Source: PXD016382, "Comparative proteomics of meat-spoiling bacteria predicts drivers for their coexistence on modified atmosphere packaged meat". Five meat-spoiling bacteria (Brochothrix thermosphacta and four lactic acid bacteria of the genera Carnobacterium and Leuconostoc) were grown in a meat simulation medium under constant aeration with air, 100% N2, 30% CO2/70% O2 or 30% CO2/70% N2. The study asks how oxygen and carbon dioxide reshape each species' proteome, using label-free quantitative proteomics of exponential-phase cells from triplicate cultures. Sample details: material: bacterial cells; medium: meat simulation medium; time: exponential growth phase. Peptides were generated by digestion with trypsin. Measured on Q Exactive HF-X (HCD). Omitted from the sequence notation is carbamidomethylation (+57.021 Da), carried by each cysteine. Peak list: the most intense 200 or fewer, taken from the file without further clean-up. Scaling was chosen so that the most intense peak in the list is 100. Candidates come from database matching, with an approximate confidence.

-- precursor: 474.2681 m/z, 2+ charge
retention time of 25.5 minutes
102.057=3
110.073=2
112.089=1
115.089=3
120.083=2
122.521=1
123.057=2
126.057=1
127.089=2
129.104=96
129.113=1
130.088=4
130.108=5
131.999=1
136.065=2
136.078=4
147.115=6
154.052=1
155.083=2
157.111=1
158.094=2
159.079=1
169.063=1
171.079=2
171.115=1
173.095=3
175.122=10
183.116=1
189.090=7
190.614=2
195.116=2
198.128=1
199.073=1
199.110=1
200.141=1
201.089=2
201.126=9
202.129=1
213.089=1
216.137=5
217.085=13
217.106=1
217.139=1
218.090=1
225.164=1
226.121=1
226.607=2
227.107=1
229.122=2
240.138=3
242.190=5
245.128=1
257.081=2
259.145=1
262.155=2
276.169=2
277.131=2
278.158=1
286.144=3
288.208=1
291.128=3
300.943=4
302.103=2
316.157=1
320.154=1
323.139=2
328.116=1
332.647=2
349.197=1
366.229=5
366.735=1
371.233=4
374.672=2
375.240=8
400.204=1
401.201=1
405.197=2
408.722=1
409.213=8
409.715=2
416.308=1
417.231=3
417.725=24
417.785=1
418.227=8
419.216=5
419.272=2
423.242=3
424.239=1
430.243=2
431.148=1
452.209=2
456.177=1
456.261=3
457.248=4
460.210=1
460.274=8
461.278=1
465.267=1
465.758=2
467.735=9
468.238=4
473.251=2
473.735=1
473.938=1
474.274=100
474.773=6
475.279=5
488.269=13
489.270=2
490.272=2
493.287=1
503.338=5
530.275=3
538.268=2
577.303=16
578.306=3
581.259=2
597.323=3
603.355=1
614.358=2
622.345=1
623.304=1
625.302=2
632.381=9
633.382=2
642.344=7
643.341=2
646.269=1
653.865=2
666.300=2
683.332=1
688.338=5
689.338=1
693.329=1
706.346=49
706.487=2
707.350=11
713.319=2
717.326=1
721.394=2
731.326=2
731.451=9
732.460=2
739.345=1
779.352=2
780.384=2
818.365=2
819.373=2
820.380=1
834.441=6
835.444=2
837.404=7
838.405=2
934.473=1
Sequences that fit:
#1 IKESDLSR (confident)
Mods: none; Formula: C39H70N12O15; Calculated mass: 946.5084 Da; Error: +14.0 ppm; Intensity explained: 26%; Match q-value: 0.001; From protein: Endonuclease MutS2 (mutS2, A0AAW8RDT4); Residues: 679-686; Measured neutral mass: 946.522 Da; Residues the ladder does not order: S4-D5
Annotated peaks: 175.122 (y1), 262.155 (y2), 375.240 (y3), 577.303 (y5), 706.346 (y6), 834.441 (y7), 417.725 (y7^2+), 242.190 (b2), 371.233 (b3), 157.111 (y1-H2O), 158.094 (y1-NH3), 245.128 (y2-NH3), 688.338 (y6-H2O), 408.722 (y7-H2O^2+), 409.213 (y7-NH3^2+), 225.164 (b2-NH3), 465.267 (parent-H2O^2+), 465.758 (parent-NH3^2+), 316.157 (int SDL), 460.210 (int KESD), 102.057 (imm E), 112.089 (imm R-NH3), 409.715 (y7-NH3^2+ isotope), 418.227 (y7^2+ isotope), 578.306 (y5 isotope), 689.338 (y6-H2O isotope), 707.350 (y6 isotope), 835.444 (y7 isotope)